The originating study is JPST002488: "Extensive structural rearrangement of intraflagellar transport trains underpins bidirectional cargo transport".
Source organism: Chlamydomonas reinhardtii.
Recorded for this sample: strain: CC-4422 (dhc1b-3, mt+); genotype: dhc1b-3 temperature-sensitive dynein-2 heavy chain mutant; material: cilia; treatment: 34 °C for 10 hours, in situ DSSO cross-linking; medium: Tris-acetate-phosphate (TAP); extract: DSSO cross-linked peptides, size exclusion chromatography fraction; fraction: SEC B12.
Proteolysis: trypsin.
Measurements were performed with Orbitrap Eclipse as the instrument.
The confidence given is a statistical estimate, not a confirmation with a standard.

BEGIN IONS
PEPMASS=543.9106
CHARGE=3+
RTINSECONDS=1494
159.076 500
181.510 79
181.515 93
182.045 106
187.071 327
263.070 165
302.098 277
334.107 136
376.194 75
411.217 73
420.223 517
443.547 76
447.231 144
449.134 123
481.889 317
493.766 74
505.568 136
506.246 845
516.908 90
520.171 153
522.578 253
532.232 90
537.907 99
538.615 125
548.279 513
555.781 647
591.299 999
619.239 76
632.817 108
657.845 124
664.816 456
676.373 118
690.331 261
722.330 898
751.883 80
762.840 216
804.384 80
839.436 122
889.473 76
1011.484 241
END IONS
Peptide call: DADM[Oxidation]AVGDYKTANSR (confident)
Modified residues: oxidation on M4
Elemental formula: C65H104N20O27S
Theoretical neutral mass: 1628.7100 Da
Mass error: -0.0 ppm
Backbone bonds with an ion: 11 of 14
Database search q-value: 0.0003
Organism: Chlamydomonas reinhardtii
Measured neutral mass: 1628.710 Da
Order not shown by the fragments: G7-D8, N13-R15
What each peak is:
a2+	159.076
b2+	187.071
int. DM[Oxidation]	263.070
b3+	302.098
int. ADM[Oxidation]	334.107
y3+	376.194
y7-H2O++	411.217
y7++	420.223
y12+++	443.547
y4+	447.231
b4+	449.134
y13+++	481.889
y14+++	505.568
y9++	506.246
b5+	520.171
precursor-CH4SO+++	522.578
precursor-H2O+++	537.907
y5+	548.279
y10++	555.781
y11++	591.299
b6+	619.239
y12-CH4SO++	632.817
y12++	664.816
y6+	676.373
y13-CH4SO++	690.331
y13++	722.330
y7+	839.436
y9+	1011.484